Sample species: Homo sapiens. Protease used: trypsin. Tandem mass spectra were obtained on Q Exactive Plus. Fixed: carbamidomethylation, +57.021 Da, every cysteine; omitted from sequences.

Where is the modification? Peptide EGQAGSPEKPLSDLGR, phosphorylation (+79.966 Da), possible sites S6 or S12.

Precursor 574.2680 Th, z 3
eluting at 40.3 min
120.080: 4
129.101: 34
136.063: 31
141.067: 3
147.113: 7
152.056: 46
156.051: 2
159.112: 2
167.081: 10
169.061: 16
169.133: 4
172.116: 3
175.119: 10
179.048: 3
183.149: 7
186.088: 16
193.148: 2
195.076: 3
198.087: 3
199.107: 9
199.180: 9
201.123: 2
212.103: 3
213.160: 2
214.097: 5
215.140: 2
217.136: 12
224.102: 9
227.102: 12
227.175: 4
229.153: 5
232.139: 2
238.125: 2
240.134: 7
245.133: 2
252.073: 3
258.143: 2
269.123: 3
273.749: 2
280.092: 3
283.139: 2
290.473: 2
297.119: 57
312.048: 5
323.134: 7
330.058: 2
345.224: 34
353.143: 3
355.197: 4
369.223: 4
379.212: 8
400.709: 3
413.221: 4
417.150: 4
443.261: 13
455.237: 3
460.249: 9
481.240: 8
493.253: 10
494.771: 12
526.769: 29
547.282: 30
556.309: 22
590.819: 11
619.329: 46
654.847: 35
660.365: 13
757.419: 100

S6 carries the modification: EGQAGS(+79.97)PEKPLSDLGR. Looking at y5 at 547.282, y10^2 at 556.309 and y7 at 757.419, the match is with S6, not with S12.

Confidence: firm
What each peak is:
- b2-H2O, 169.061
- y1, 175.119
- internal-GQ, 186.088
- internal-PE-CO, 199.107
- internal-LS, 201.123
- internal-PE, 227.102
- y2, 232.139
- internal-EK-H2O, 240.134
- internal-EK, 258.143
- b3-H2O, 297.119
- y3, 345.224
- internal-PEK, 355.197
- y7^2, 379.212
- y8^2, 443.261
- y4, 460.249
- y5, 547.282
- y10^2, 556.309
- y11-H3PO4^2, 590.819
- y12-H3PO4^2, 619.329
- y13-H3PO4^2, 654.847
- y6, 660.365
- y7, 757.419